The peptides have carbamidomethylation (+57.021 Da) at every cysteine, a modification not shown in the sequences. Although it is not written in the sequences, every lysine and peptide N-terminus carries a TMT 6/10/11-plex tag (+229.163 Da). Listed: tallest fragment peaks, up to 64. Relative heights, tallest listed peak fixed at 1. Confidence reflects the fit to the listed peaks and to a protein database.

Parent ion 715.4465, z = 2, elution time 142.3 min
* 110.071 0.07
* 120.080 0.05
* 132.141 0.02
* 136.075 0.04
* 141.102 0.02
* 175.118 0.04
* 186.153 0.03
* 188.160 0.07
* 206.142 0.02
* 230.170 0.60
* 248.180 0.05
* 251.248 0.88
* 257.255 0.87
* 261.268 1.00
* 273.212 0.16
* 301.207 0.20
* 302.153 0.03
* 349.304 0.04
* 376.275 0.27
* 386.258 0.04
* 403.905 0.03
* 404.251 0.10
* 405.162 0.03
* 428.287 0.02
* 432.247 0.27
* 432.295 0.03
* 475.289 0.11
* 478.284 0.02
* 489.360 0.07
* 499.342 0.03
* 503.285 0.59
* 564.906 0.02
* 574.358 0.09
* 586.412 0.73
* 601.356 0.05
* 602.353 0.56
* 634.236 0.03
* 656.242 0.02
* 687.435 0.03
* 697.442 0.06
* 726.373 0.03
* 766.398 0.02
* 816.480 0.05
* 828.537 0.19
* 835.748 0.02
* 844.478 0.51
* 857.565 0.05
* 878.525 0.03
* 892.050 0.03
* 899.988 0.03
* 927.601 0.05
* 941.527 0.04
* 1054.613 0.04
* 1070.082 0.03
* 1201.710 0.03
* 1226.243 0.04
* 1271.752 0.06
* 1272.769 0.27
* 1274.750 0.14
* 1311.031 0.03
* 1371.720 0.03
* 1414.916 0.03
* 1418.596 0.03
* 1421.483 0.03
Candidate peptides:
1. AMAVLEPLK, very high
Error: +0.3 ppm; Intensity explained: 51%; Neutral mass: 1428.878 Da; Residues whose order the peaks leave open: L5-E6
Assignments: y3 586.412; intact tag 230.170; b3 503.285; b4 602.353; b6 844.478; y1 376.275; b2 432.247; b1 301.207; y5 828.537; a1 273.212; a3 475.289; a2 404.251; a4 574.358; y2 489.360; y4-H2O 697.442; a6 816.480; y6 927.601; b7 941.527; b8 1054.613; int(MAV) 302.153

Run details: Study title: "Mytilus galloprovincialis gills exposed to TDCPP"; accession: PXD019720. Organism(s): Mytilus galloprovincialis. Sample details: run type: fraction series; material: gills; mixed conditions: control, solvent control (acetone) and TDCPP 10 µg/L at 7 and 28 days; extract: high pH reversed-phase peptide fraction; fraction: fraction 6. Peptides were produced with trypsin as the protease. Instrument = LTQ Orbitrap Elite.